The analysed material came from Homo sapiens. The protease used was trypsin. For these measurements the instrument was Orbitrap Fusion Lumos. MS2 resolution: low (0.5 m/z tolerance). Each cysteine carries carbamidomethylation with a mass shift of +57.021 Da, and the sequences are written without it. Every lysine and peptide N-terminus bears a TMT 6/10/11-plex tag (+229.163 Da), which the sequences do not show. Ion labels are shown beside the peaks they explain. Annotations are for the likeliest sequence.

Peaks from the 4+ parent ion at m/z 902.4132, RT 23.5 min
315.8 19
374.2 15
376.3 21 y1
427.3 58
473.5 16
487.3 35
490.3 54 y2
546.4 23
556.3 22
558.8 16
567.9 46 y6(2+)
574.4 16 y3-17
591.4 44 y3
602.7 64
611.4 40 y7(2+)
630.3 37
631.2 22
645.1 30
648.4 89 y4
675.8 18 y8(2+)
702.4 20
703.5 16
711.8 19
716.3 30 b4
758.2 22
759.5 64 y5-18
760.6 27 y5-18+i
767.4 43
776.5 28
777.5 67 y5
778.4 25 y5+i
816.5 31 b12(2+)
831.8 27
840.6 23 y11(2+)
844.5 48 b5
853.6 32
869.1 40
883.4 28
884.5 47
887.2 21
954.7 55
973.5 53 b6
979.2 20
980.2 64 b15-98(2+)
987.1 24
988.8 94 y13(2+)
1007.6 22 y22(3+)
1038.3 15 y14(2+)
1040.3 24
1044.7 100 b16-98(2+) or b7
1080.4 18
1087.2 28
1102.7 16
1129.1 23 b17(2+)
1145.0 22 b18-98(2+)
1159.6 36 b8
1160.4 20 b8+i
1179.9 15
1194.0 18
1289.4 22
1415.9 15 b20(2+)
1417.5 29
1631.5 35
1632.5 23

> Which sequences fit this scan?
VEEEQEADEEDVS[Phospho]EEEAESKEGTNK 95%